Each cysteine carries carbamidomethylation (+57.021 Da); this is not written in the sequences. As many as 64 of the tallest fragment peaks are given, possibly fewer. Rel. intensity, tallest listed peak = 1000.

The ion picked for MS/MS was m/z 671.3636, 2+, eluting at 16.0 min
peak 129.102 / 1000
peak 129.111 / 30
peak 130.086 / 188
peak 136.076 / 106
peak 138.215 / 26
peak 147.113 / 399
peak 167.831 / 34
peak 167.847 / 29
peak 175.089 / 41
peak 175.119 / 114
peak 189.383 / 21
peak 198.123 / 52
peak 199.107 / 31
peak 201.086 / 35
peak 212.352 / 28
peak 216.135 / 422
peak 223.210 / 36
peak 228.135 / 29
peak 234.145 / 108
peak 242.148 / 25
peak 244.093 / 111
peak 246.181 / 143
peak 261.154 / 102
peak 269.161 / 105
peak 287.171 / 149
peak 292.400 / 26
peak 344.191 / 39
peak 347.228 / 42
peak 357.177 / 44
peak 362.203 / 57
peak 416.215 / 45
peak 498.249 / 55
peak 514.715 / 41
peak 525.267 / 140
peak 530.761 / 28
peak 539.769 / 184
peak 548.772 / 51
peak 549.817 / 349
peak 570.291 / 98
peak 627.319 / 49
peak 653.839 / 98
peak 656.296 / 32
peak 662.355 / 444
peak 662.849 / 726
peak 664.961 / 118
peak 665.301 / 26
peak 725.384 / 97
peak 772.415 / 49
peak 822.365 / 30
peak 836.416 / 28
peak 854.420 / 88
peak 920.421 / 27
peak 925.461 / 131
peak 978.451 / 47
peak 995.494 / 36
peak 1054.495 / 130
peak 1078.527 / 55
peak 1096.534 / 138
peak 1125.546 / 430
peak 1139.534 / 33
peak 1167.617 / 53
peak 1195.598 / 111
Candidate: QDIGRPEAGATVK 90%
Monoisotopic mass: 1340.7048 Da; Precursor error: +5.8 ppm; Bonds covered: 6 of 12; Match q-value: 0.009; Source protein: RRM domain-containing protein (PSYICH_LOCUS10035, A0A9P0D0J8); Position in protein: 101-113; Species: Psylliodes chrysocephalus; Neutral mass: 1340.713 Da; Residues the ladder does not order: Q1-D2, G4-R5, P6-A10
Fragment ions:
peak 129.102 / 1000 = y1-H2O
peak 129.111 / 30 = n/a
peak 130.086 / 188 = y1-NH3
peak 136.076 / 106 = n/a
peak 138.215 / 26 = n/a
peak 147.113 / 399 = y1
peak 167.831 / 34 = n/a
peak 167.847 / 29 = n/a
peak 175.089 / 41 = n/a
peak 175.119 / 114 = n/a
peak 189.383 / 21 = n/a
peak 198.123 / 52 = n/a
peak 199.107 / 31 = n/a
peak 201.086 / 35 = EA internal
peak 212.352 / 28 = n/a
peak 216.135 / 422 = n/a
peak 223.210 / 36 = n/a
peak 228.135 / 29 = n/a
peak 234.145 / 108 = n/a
peak 242.148 / 25 = n/a
peak 244.093 / 111 = b2
peak 246.181 / 143 = y2
peak 261.154 / 102 = n/a
peak 269.161 / 105 = n/a
peak 287.171 / 149 = n/a
peak 292.400 / 26 = n/a
peak 344.191 / 39 = n/a
peak 347.228 / 42 = y3
peak 357.177 / 44 = b3
peak 362.203 / 57 = n/a
peak 416.215 / 45 = n/a
peak 498.249 / 55 = b10^2
peak 514.715 / 41 = n/a
peak 525.267 / 140 = n/a
peak 530.761 / 28 = n/a
peak 539.769 / 184 = b11-H2O^2
peak 548.772 / 51 = b11^2
peak 549.817 / 349 = y11^2
peak 570.291 / 98 = n/a
peak 627.319 / 49 = n/a
peak 653.839 / 98 = n/a
peak 656.296 / 32 = n/a
peak 662.355 / 444 = precursor-H2O^2
peak 662.849 / 726 = precursor-NH3^2
peak 664.961 / 118 = n/a
peak 665.301 / 26 = n/a
peak 725.384 / 97 = n/a
peak 772.415 / 49 = y8
peak 822.365 / 30 = n/a
peak 836.416 / 28 = n/a
peak 854.420 / 88 = n/a
peak 920.421 / 27 = n/a
peak 925.461 / 131 = n/a
peak 978.451 / 47 = n/a
peak 995.494 / 36 = b10
peak 1054.495 / 130 = n/a
peak 1078.527 / 55 = b11-H2O
peak 1096.534 / 138 = b11
peak 1125.546 / 430 = n/a
peak 1139.534 / 33 = n/a
peak 1167.617 / 53 = a12
peak 1195.598 / 111 = b12
Likely co-fragmented peptide: SKAEAESLYQSK, charge 2, m/z 670.84; its peaks: 216.135 b2, 234.145 y2, 287.171 b3, 362.203 y3, 416.215 b4, 525.267 y4, 725.384 y6, 854.420 y7, 925.461 y8, 1125.546 y10

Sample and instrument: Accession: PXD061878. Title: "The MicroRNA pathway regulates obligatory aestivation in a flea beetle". The biological material was derived from Psylliodes chrysocephalus. Sample conditions: material: whole body, adult females (pool of 4). Cleavage enzyme: trypsin. The peptide ions were fragmented by HCD; the mass spectrometer was Q Exactive.